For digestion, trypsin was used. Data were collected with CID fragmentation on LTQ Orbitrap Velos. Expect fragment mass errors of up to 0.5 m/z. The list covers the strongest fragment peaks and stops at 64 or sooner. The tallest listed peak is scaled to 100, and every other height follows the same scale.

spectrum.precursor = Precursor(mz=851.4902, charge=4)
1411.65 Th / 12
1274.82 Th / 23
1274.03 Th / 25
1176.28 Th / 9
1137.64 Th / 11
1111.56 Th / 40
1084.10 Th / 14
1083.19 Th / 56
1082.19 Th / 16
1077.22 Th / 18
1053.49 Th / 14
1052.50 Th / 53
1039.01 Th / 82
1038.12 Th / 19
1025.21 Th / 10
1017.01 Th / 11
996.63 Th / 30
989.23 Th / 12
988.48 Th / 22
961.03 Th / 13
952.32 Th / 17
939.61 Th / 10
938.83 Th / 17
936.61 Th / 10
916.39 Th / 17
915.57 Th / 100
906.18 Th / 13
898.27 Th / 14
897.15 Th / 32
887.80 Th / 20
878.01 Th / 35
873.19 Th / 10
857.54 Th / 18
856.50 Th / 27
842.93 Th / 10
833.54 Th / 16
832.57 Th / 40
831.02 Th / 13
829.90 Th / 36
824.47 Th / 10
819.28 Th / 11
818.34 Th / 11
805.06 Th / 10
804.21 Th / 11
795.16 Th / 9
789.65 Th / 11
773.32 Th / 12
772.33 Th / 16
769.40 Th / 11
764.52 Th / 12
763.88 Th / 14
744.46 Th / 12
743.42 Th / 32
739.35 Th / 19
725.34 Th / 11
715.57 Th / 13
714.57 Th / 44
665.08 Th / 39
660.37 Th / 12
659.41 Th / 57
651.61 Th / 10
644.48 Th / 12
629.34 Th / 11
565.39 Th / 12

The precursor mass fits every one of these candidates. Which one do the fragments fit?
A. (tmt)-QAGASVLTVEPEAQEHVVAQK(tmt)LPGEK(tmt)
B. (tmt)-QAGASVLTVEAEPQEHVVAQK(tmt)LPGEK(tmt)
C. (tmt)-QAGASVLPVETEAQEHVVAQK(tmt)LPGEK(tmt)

C

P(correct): 99%
Fragment matches:
565.39 y6^2+
644.48 b5
659.41 y4
660.37 y4 13C
665.08 y14^3+ or y8^2+
714.57 y9^2+
725.34 b6-18
743.42 b6
744.46 b6 13C
772.33 y5
832.57 y11^2+
856.50 b7
857.54 b7 13C
878.01 b21^3+
897.15 y12^2+
915.57 b22^3+
936.61 b8-17
961.03 y13^2+
988.48 b17^2+
996.63 y14^2+
1038.12 b18^2+
1052.50 b9
1053.49 b9 13C
1111.56 y16^2+
1137.64 b20^2+
1176.28 y17^2+
1411.65 b12